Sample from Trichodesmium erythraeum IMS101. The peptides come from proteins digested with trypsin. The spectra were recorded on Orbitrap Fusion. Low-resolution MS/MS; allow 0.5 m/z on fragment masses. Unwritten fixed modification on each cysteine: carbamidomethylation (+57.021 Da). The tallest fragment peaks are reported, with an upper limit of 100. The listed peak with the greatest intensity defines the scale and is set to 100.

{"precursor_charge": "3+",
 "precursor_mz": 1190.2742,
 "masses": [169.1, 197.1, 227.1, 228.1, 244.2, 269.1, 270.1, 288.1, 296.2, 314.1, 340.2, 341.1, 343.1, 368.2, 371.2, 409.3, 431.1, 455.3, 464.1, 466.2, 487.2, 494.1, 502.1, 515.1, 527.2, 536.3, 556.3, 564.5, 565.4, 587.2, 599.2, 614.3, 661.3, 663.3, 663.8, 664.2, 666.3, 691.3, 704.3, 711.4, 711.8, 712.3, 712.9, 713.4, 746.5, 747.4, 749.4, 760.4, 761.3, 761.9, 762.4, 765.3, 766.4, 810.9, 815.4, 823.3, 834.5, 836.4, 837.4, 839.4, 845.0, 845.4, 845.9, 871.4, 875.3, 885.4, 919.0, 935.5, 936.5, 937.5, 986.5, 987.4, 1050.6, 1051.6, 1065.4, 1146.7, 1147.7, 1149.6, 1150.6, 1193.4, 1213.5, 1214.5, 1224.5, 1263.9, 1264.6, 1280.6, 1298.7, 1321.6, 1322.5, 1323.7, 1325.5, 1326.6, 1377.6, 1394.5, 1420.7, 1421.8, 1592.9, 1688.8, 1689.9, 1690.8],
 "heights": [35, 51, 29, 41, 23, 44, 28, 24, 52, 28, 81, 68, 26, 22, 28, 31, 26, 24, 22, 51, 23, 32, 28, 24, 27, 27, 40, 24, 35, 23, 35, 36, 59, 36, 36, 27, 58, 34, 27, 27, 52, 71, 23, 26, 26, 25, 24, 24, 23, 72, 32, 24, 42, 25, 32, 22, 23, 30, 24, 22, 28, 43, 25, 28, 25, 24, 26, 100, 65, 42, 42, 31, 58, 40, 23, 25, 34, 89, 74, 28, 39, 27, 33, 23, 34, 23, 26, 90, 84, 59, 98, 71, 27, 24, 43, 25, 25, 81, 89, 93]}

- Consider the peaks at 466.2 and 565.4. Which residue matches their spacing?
  For a gap of 99.2, the match is valine (V), with residue mass 99.1.

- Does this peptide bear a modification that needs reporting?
  No, none to report.

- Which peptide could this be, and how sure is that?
  TPDYHPQFPELPVVLFPGNVGDVDGLVTVYQR 0.99

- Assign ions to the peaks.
  b3 314.1, y3 466.2, b8 2+ 494.1, y4 565.4, b5 614.3, y12 2+ 661.3, b11 2+ 663.3, y5 666.3, b12 2+ 711.8, y6 765.3, b14 2+ 810.9, b7 839.4, y16 2+ 845.4, y8 935.5, y8 M+1 936.5, b8 986.5, b8 M+1 987.4, y9 1050.6, y9 M+1 1051.6, b9-H2O 1065.4, y10 1149.6, y10 M+1 1150.6, y11 1264.6, y12 1321.6, y12 M+1 1322.5, b11 1325.5, b11 M+1 1326.6, y13 1420.7, y13 M+1 1421.8, y16 1688.8, y16 M+1 1689.9